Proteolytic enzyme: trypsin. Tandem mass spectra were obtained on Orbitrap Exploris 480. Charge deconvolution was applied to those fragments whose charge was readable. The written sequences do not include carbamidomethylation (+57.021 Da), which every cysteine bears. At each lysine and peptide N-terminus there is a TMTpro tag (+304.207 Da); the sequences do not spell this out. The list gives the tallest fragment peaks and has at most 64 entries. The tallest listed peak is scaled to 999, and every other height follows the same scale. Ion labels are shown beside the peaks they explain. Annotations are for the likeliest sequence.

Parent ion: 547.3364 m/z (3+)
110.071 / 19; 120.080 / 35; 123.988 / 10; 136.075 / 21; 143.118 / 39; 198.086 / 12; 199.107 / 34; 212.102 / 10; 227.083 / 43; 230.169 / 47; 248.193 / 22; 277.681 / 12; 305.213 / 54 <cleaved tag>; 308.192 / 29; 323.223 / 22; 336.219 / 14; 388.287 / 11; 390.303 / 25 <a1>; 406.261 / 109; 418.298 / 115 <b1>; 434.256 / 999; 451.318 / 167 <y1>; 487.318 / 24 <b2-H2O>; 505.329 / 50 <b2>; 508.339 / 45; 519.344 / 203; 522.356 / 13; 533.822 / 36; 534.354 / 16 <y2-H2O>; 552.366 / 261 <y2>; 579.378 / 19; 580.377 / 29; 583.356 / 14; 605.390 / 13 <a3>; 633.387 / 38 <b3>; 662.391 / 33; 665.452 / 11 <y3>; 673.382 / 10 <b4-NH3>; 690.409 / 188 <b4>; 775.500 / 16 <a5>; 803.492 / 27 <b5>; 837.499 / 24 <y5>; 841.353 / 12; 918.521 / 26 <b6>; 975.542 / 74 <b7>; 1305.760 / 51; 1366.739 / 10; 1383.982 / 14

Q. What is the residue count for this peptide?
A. 10 amino acid residues.

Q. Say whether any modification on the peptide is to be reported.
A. No, nothing to report.

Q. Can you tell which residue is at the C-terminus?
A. It is lysine (K).

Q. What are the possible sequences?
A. LSQGLDGLTK
Confidence: confident

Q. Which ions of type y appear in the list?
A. y1, y2, y3 and y5.